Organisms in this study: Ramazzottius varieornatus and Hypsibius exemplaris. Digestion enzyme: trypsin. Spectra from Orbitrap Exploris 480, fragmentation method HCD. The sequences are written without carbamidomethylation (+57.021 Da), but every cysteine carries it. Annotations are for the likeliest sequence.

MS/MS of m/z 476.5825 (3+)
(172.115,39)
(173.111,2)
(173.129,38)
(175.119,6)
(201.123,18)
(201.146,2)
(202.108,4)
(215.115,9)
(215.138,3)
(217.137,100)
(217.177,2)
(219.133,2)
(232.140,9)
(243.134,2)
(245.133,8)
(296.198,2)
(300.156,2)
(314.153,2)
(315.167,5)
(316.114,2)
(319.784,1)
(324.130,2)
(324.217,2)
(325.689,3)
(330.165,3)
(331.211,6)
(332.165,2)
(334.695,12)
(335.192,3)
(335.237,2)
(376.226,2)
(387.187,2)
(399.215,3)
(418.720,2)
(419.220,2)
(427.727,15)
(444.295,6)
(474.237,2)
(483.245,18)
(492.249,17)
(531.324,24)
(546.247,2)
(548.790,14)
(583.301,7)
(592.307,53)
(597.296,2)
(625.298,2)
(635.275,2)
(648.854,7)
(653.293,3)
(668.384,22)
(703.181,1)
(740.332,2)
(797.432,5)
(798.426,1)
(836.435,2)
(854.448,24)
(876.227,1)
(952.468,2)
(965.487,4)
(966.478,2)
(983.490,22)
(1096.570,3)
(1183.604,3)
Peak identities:
internal IS-CO 173.129
y1 175.119
internal IS 201.123
y2-NH3 215.115
internal LE-CO 215.138
a2 217.137
y2 232.140
internal LE 243.134
b2 245.133
internal LEG 300.156
b3-H2O 314.153
internal EGE 316.114
internal GEH 324.130
y6-H2O 2+ 325.689
internal SLE 330.165
y3 331.211
b3 332.165
y6 2+ 334.695
internal SLEG 387.187
y7 2+ 399.215
y8-H2O 2+ 418.720
y8-H2O 2+ isotope 419.220
y8 2+ 427.727
y4 444.295
y9-H2O 2+ 483.245
y9 2+ 492.249
y5 531.324
y10 2+ 548.790
y11-H2O 2+ 583.301
y11 2+ 592.307
y12 2+ 648.854
y6 668.384
y7 797.432
y8-H2O 836.435
y8 854.448
y9-H2O 965.487
y9 983.490
y10 1096.570
y11 1183.604
Top candidate: MISLEGEHSIVGR
Estimated probability: 99%
Not ruled out: none close
Modifications: none | Calculated mass: 1426.7238 Da | Explained intensity: 84% | Bond coverage: 12 of 12 | Protein match: Superoxide dismutase [Cu-Zn] (RvY_00651-1, A0A1D1UKR0) | Position in protein: 103-115 | Order taken from the database: none